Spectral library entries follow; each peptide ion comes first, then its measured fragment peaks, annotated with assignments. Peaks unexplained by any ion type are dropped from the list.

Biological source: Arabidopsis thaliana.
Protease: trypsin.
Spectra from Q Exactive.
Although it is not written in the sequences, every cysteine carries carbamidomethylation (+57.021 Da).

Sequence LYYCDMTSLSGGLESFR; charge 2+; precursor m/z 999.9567
  mz[120.082] = 65 Imm-F
  mz[133.044] = 19 Imm-C(cam)
  mz[136.076] = 100 Imm-Y
  mz[175.120] = 58 y1
  mz[228.136] = 51 int(GGL)
  mz[249.160] = 60 a2
  mz[277.156] = 46 b2
  mz[439.129] = 39 int(YCD)
  mz[765.393] = 46 y7
  mz[852.424] = 96 y8
  mz[965.508] = 39 y9
  mz[1052.543] = 62 y10
  mz[1153.594] = 66 y11
  mz[1284.649] = 41 y12
  mz[1399.666] = 46 y13
  mz[1559.697] = 36 y14
  mz[1722.758] = 21 y15
Chance of being right: 99%

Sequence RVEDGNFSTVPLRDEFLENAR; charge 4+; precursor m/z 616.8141
  mz[120.082] = 62 Imm-F
  mz[173.130] = 5 int(TV-CO)
  mz[175.120] = 10 y1
  mz[183.151] = 8 int(PL-CO)
  mz[201.124] = 10 int(TV)
  mz[211.146] = 5 int(PL)
  mz[229.121] = 7 int(VE)
  mz[360.201] = 6 y3
  mz[385.221] = 5 b3
  mz[500.248] = 11 b4
  mz[557.270] = 10 b5
  mz[602.328] = 6 y5
  mz[671.314] = 60 b6
  mz[671.848] = 9 y11-NH3^2
  mz[680.357] = 100 y11^2
  mz[729.894] = 16 y12^2
  mz[749.403] = 4 y6
  mz[780.415] = 37 y13^2
  mz[784.893] = 3 b14-H2O^2
  mz[790.385] = 11 a7
  mz[818.381] = 8 b7
  mz[823.932] = 33 y14^2
  mz[878.440] = 4 y7
  mz[887.408] = 6 b8-H2O
  mz[897.461] = 2 y15^2
  mz[988.453] = 11 b9-H2O
  mz[993.466] = 4 y8
Chance of being right: 99%

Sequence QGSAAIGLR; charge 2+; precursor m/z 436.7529
  mz[158.093] = 28 a2
  mz[168.078] = 29 b2-H2O
  mz[169.061] = 5 b2-NH3
  mz[175.120] = 100 y1
  mz[255.111] = 12 b3-H2O
  mz[256.094] = 16 b3-NH3
  mz[326.144] = 4 b4-H2O
  mz[327.131] = 46 b4-NH3
  mz[328.198] = 13 y3-NH3
  mz[345.226] = 73 y3
  mz[397.184] = 9 b5-H2O
  mz[398.169] = 15 b5-NH3
  mz[427.747] = 84 parent-H2O^2
  mz[441.280] = 4 y4-NH3
  mz[458.311] = 74 y4
  mz[529.349] = 78 y5
  mz[567.287] = 10 b7-H2O
  mz[600.383] = 29 y6
  mz[687.419] = 47 y7
  mz[744.439] = 29 y8
Chance of being right: 99%